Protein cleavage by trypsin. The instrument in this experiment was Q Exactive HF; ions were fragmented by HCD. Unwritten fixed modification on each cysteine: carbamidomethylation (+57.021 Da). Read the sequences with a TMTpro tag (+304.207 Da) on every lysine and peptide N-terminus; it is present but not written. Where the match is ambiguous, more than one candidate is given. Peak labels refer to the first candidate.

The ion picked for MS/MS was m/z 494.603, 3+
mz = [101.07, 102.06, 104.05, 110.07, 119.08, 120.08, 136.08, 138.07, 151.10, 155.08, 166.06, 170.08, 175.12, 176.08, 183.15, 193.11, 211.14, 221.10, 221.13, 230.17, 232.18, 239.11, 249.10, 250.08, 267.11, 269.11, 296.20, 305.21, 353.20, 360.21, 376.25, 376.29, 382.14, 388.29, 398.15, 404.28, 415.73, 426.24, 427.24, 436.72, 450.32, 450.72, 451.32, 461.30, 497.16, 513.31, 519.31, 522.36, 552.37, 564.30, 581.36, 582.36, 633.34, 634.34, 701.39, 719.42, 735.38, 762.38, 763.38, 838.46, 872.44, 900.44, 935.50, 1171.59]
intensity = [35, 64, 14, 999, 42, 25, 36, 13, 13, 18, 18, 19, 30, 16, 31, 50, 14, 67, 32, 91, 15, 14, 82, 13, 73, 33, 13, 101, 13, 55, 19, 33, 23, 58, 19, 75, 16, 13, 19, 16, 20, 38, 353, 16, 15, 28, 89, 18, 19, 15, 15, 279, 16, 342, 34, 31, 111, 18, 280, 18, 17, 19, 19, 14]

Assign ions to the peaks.
451.32	y1 +K
582.36	y2 +M
719.42	y3 +H
360.21	y3^2
404.28	b1 +V
519.31	b2 +D
634.34	b3 +D
763.38	b4 +E
900.44	b5 +H
450.72	b5^2
415.73	y4-18^2
376.29	a1
735.38	a4
872.44	a5
239.11	int EH-28
249.10	int EH-18
267.11	int EH
269.11	int HM
382.14	int DEH
398.15	int EHM
497.16	int DDEH
102.06	immonium E
104.05	immonium M
110.07	immonium H
305.21	cleaved tag

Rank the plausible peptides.
VDDEHMK
Match probability: 99%
Runners-up: -

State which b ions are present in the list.
b1, b2, b3, b4 and b5.

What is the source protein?
Pre-mRNA-processing-splicing factor 8A (PRP8A, Q9SSD2), residues 1256 to 1262; it is shared, with other genes numbering 2.